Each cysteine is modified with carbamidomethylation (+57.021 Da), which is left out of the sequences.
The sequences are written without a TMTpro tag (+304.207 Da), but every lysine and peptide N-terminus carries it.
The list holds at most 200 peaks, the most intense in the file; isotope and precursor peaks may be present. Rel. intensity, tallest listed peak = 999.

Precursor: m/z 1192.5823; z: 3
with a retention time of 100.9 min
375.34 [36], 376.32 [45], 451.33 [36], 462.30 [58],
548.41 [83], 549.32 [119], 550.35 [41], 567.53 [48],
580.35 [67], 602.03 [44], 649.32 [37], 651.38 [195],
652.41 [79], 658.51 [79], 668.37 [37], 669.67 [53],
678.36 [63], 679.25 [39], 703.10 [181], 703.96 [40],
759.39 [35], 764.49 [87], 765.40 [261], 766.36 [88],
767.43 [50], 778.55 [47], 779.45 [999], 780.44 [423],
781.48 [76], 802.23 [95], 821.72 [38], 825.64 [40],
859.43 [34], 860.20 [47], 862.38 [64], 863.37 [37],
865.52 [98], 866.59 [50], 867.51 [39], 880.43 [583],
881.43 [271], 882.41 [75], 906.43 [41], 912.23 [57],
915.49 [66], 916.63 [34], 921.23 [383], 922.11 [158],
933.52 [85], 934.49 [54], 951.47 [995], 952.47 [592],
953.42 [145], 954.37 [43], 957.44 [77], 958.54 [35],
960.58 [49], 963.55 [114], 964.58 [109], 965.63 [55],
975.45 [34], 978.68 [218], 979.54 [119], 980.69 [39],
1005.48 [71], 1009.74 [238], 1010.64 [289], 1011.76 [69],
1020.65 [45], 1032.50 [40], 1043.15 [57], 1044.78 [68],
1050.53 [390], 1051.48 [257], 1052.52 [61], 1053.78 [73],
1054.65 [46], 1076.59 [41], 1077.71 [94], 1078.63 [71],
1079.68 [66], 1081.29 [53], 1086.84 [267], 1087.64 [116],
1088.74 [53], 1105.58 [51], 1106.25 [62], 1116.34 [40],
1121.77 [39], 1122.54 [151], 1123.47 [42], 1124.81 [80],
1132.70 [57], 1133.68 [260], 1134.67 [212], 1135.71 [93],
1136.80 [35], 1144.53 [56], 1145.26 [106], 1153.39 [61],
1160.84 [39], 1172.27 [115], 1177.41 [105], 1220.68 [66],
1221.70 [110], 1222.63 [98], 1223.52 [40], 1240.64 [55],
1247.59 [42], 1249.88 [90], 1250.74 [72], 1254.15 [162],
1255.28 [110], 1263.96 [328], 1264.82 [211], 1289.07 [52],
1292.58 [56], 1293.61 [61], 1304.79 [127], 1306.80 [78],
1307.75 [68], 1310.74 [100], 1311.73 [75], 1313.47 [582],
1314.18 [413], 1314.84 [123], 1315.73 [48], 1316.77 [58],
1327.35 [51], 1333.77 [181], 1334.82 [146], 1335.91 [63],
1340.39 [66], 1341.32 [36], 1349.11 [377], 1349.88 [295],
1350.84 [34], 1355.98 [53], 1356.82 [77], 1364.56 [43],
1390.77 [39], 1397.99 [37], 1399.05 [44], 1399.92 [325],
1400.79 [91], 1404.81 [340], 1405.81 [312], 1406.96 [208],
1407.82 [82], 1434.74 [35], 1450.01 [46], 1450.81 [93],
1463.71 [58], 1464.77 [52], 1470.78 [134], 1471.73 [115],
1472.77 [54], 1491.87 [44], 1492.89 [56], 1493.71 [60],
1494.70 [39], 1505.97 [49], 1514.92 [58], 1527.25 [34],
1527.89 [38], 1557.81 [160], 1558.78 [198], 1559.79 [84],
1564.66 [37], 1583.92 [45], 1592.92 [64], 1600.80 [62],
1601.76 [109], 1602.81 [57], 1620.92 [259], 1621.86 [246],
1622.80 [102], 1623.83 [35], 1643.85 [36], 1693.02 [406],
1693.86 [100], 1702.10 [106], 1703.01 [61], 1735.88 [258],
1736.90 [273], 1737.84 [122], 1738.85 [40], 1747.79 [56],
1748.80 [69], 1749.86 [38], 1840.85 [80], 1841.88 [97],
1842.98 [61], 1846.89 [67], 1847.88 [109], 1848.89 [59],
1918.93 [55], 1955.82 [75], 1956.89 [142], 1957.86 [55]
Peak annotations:
375.34	y3 +TVR
462.30	y4 +S
549.32	y5 +S
678.36	y6 +E
765.40	y7 +S
880.43	y8 +D
951.47	y9 +A
1050.53	y10 +V
1310.74	y12 +LF
1470.78	y13 +C
1840.85	y16 +PWS
921.23	y16^2+
1955.82	y17 +D
978.68	y17^2+
1086.84	y19^2+ +SE
1600.80	y30^2+
376.32	b1 +A
580.35	b3 +GF
651.38	b4 +A
779.45	b5 +Q
963.55	b7 +PS
1020.65	b8 +G
1220.68	b10 +LS
1333.77	b11 +L
1404.81	b12 +A
1491.87	b13 +S
1620.92	b14 +E
1735.88	b15 +D
1263.96	b21^2+
1313.47	b22^2+ +V
1349.11	b23^2+ +A
862.38	y8-H2O
1032.50	y10-H2O
1316.77	b11-NH3
1133.68	b9 or b19^2+
1557.81	y14 or b27^2+
550.35	y5 M+1
652.41	b4 M+1
766.36	y7 M+1
780.44	b5 M+1
881.43	y8 M+1
952.47	y9 M+1
1051.48	y10 M+1
1311.73	y12 M+1
1334.82	b11 M+1
1405.81	b12 M+1
1471.73	y13 M+1
1621.86	b14 M+1
1736.90	b15 M+1
1841.88	y16 M+1
Best hit: AGFAQPSGLSLASEDPWSCLFVADSESSTVR (confidence 99%)
Mods: only the fixed ones
Calculated mass: 3574.7211 Da
Error: +1.1 ppm
Matched intensity: 48%
Bond coverage: 22 of 30
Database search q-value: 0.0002
Protein match: NHL repeat-containing protein 2 (NHLRC2, Q8NBF2)
Location: 407-437
Species: Homo sapiens
Neutral mass: 3574.725 Da

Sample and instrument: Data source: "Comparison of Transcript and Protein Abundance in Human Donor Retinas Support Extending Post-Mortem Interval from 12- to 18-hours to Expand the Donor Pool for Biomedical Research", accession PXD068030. The sample was taken from Homo sapiens. The enzyme used for digestion was trypsin. Tandem mass spectra were obtained on Orbitrap Eclipse by means of CID fragmentation. Fragments were measured at unit resolution, so match them within 0.5 m/z.